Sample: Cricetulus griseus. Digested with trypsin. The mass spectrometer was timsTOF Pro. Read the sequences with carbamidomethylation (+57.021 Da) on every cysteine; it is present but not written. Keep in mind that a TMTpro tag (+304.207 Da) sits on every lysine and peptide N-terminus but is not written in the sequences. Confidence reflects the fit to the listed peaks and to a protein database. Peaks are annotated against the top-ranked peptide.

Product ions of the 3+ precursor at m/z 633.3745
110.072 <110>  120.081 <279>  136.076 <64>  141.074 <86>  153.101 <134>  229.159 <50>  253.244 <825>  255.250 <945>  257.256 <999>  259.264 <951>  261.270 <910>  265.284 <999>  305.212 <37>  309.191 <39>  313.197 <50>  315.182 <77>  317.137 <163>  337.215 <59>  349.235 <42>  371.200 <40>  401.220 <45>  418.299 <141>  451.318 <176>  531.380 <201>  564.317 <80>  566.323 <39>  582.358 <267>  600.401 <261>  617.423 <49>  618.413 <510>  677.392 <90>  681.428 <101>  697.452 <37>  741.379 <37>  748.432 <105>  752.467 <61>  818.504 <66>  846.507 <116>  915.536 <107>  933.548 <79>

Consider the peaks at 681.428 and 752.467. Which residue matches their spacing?
The distance between the peaks is 71.039, which fits the residue mass of alanine (A), 71.037.

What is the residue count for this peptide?
It contains 12 residues.

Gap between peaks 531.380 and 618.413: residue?
They sit 87.033 apart, and that matches serine (S) (residue mass 87.032).

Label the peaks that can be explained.
451.318	y1+
582.358	y2+
681.428	y3+
752.467	y4+
418.299	b1+
531.380	b2+
618.413	b3+
846.507	b5+
933.548	b6+
600.401	b3-H2O+
697.452	b4-H2O+
915.536	b6-H2O+
305.212	cleaved tag

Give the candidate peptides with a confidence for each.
{"LLSPMSVNAVMK": "99%"}

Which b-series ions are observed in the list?
b1, b2, b3, b5 and b6.

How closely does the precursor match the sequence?
Referenced to the computed m/z of 633.3748, the error is -0.5 ppm.